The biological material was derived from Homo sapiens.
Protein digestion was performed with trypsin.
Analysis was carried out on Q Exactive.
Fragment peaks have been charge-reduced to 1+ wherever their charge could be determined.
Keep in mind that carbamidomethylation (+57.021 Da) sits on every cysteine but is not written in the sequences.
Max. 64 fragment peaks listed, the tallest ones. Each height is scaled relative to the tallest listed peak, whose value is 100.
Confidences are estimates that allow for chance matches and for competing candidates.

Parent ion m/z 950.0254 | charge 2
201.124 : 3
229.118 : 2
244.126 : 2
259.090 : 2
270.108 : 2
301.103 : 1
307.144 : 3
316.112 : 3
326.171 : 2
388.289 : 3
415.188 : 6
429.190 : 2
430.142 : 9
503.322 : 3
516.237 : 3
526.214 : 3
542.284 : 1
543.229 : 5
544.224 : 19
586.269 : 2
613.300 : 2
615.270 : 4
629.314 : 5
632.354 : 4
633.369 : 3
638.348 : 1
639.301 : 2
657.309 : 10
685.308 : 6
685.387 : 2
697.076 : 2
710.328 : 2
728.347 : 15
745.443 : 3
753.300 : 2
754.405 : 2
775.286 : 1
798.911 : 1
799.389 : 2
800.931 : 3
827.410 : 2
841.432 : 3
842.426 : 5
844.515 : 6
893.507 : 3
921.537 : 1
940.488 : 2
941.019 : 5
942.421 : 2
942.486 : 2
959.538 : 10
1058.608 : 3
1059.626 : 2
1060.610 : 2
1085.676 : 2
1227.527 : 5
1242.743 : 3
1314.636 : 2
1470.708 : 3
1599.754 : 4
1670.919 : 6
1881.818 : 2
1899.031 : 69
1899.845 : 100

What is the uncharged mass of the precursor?
From (m/z − 1.00728) × 2 we get 1898.036 Da.

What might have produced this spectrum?
DLADELALVDVIEDKLK
Confidence in the match: 0.99
Could also be: none close

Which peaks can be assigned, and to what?
388.289 y3 +KLK
503.322 y4 +D
632.354 y5 +E
745.443 y6 +I
844.515 y7 +V
959.538 y8 +D
1058.608 y9 +V
1242.743 y11 +AL
1670.919 y15
229.118 b2 +DL
415.188 b4 +AD
544.224 b5 +E
657.309 b6 +L
728.347 b7 +A
841.432 b8 +L
940.488 b9 +V
526.214 b5-H2O
639.301 b6-H2O
710.328 b7-H2O
201.124 a2
629.314 a6
941.019 p-H2O++
1899.031 p
316.112 int ADE